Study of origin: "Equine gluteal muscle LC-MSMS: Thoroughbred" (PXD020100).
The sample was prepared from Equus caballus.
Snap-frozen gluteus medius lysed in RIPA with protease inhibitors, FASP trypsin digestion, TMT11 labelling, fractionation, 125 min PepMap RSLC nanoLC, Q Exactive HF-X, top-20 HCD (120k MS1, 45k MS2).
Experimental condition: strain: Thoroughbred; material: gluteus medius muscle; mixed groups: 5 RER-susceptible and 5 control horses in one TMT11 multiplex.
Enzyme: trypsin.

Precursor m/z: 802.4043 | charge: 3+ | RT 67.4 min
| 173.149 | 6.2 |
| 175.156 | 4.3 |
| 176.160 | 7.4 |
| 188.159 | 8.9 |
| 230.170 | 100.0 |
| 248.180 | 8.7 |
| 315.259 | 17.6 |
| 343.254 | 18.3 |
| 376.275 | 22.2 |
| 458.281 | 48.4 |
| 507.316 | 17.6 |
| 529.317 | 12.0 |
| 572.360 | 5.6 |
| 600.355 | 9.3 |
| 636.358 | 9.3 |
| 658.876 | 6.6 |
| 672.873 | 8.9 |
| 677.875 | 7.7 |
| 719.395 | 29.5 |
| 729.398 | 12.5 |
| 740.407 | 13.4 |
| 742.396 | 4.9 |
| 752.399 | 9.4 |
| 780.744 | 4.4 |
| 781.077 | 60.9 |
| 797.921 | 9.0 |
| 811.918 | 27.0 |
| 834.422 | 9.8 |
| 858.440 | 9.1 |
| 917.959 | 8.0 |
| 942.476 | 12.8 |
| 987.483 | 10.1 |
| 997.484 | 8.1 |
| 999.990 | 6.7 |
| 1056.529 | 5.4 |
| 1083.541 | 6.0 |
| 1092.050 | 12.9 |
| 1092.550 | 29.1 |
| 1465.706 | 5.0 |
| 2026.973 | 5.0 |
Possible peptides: {"[TMT6plex]-IDAAEEEK[TMT6plex]YDM[Oxidation]EMK[TMT6plex]": "confident"}
Modified residues: a TMT 6/10/11-plex tag on the N-terminus, a TMT 6/10/11-plex tag on K8, oxidation on M11 and a TMT 6/10/11-plex tag on K14 | Chemical formula: C95[13C]12H172N19[15N]3O35S2 | Measured neutral mass: 2404.191 Da
Explained peaks:
- whole tag, 230.170
- a_1, 315.259
- b_1, 343.254
- y_1, 376.275
- b_2, 458.281
- y_2, 507.316
- b_3, 529.317
- a_4, 572.360
- b_4, 600.355
- y_3, 636.358
- b_8^2, 672.873
- y_4-64, 719.395
- b_5, 729.398
- precursor-64^3, 781.077
- b_10^2, 811.918
- y_5-64, 834.422
- b_6, 858.440
- b_7, 987.483
- y_6-64, 997.484